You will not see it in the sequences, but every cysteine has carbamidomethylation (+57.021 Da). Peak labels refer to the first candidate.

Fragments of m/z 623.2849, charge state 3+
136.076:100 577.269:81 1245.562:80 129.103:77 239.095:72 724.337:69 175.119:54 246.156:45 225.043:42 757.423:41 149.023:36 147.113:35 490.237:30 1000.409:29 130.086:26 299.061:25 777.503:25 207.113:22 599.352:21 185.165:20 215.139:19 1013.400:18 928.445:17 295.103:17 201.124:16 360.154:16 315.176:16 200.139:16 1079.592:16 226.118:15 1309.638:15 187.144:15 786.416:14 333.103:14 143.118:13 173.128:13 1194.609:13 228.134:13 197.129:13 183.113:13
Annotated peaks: 175.119 y1 | 490.237 y5 | 577.269 y6 | 724.337 y7 | 1013.400 b10-18 | 136.076 Y immonium
Sequence: AGYAHNNTDSLFSGNSGR
Conf.: 0.60
Alternative assignments: something else (confidence 0.40)

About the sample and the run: The sample comes from Schistosoma mansoni. Recorded for this sample: material: male head; time: adult, 45 days after mouse infection; sex: male. Protein cleavage by trypsin.